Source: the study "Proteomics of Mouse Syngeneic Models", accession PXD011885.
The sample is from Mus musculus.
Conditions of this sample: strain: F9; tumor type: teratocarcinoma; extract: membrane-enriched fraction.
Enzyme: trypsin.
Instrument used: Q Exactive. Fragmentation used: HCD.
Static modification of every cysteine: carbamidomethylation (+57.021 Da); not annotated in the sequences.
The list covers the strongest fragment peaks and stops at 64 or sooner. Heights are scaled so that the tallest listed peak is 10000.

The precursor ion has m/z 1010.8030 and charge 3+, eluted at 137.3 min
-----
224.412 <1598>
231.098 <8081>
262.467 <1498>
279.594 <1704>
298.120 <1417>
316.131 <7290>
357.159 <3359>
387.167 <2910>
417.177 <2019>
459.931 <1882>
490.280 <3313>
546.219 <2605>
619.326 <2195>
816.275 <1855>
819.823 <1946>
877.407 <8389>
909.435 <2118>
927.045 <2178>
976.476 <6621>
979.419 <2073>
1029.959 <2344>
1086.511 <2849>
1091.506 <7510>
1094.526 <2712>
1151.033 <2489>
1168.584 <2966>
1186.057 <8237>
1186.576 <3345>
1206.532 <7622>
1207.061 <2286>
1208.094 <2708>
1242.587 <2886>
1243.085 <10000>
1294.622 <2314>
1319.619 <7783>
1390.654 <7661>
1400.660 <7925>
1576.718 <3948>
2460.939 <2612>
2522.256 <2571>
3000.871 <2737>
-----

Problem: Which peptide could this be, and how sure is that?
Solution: {"TEWEALELTDHQ[+0.9840]WALDDVEEELMAR": 0.90}

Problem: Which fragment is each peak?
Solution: b2 (231.098); internal EW-H2O (298.120); internal EW (316.131); internal WEA (387.167); b3 (417.177); y4 (490.280); b4 (546.219); y5 (619.326); y7 (877.407); y8 (976.476); y17²⁺ (1029.959); y18²⁺ (1086.511); y9 (1091.506); y19²⁺ (1151.033); y10 (1206.532); y21²⁺ (1243.085); y11 (1319.619); y12 (1390.654); y23²⁺ (1400.660); y13 (1576.718)

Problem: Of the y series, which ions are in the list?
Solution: y4, y5, y7, y8, y9, y10, y11, y12, y13, y17, y18, y19, y21 and y23.